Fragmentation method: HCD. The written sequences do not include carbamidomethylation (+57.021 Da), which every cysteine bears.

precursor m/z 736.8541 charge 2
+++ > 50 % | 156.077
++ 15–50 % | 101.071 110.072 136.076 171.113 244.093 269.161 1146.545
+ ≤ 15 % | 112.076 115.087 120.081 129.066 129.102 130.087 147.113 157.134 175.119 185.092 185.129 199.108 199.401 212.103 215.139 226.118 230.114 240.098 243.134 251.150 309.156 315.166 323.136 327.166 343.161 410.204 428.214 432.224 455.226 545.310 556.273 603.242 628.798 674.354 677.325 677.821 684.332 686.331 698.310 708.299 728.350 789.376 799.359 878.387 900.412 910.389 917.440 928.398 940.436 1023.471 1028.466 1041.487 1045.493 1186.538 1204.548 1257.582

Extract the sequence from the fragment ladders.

The uncharged mass of the precursor at m/z 736.8541 (2+) is 1471.694 Da.

y series (read from the C-terminus; start 19.018, water plus a proton):
y1 156.077: +137.059 = H
y2 269.161: +113.084 = L/I
y3 432.224: +163.063 = Y
y4 545.310: +113.086 = L/I
y5 674.354: +129.044 = E
y6 789.376: +115.022 = D
y7 917.440: +128.064 = Q
y8 1045.493: +128.053 = Q
y9 1146.545: +101.052 = T
From the last y ion to the intact peptide (MH+): 326.16 = a gap, not read here

From the N-terminus, the b series, with one proton (1.007) as its origin:
b2 199.108: +198.101 = a gap consistent with P + T
b3 327.166: +128.058 = Q
b4 428.214: +101.048 = T
b5 556.273: +128.059 = Q
b6 684.332: +128.059 = Q
b7 799.359: +115.027 = D
b8 928.398: +129.039 = E
b9 1041.487: +113.089 = L/I
b10 1204.548: +163.061 = Y
Between the last b ion and the whole peptide (MH+ - H2O): 250.14 = a gap consistent with H + L/I

These singly charged ions give only part of the sequence: [gap 198.101]QTQQDELYLH. Leu and Ile weigh the same, so both are written L.

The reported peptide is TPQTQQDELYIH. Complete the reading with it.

198.101 Da is TP, whose residues add up to 198.100.
Peptide mass: 1471.694 Da (calculated).

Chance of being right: 99%
Matched peaks:
y1: 156.077
y2: 269.161
y3: 432.224
y4: 545.310
y5: 674.354
y6: 789.376
y7: 917.440
y8: 1045.493
y9: 1146.545
y11++: 686.331
b2: 199.108
b3: 327.166
b4: 428.214
b5: 556.273
b6: 684.332
b7: 799.359
b8: 928.398
b9: 1041.487
b10: 1204.548
y2-H2O: 251.150
y7-NH3: 900.412
y8-NH3: 1028.466
y10-NH3: 1257.582
y10-H2O++: 628.798
y11-H2O++: 677.325
y11-NH3++: 677.821
b3-H2O: 309.156
b4-H2O: 410.204
b8-H2O: 910.389
b9-H2O: 1023.471
b10-H2O: 1186.538
a2: 171.113
int QT-H2O: 212.103
int EL-CO: 215.139
int PQ: 226.118
int QT: 230.114
int EL: 243.134
int QD: 244.093
int PQTQ: 455.226
int PQTQQD: 698.310
immonium Q: 101.071
immonium H: 110.072
immonium Y: 136.076